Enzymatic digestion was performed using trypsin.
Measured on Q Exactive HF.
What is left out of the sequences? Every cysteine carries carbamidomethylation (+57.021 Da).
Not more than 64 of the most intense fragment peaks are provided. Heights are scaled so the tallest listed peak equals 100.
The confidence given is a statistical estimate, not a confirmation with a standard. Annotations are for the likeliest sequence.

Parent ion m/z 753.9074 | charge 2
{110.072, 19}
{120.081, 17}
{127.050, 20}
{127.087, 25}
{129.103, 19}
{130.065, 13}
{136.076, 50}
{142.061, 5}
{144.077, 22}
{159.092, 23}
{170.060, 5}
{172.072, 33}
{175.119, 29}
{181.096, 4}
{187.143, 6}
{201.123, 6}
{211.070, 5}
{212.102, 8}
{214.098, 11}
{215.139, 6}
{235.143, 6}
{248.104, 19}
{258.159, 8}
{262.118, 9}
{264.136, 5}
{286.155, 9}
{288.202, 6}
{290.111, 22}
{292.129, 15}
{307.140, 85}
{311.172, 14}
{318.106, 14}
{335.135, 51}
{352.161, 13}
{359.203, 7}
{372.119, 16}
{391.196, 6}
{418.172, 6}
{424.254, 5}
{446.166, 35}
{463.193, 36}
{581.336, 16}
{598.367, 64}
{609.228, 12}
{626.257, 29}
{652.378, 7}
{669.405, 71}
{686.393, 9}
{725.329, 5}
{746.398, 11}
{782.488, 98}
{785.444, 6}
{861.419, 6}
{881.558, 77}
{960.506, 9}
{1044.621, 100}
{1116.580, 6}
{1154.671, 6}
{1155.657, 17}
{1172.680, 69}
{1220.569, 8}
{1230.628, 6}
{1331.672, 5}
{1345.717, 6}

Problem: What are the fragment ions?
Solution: 175.119 -> y1 +R | 288.202 -> y2 +I | 598.367 -> y5 +PNV | 669.405 -> y6 +A | 782.488 -> y7 +L | 881.558 -> y8 +V | 1044.621 -> y9 +Y | 1172.680 -> y10 +Q | 172.072 -> b2 +GN | 335.135 -> b3 +Y | 463.193 -> b4 +Q | 626.257 -> b5 +Y | 725.329 -> b6 +V | 581.336 -> y5-NH3 | 652.378 -> y6-NH3 | 1155.657 -> y10-NH3 | 318.106 -> b3-NH3 | 446.166 -> b4-NH3 | 609.228 -> b5-NH3 | 144.077 -> a2 | 307.140 -> a3 | 212.102 -> int. PN | 264.136 -> int. YQ-CO | 292.129 -> int. YQ | 311.172 -> int. PNV | 391.196 -> int. QYV | 424.254 -> int. PNVI | 136.076 -> imm(Y)

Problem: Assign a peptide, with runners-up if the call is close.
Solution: GNYQYVLAPNVIR
How sure: 99%
Other contenders: none found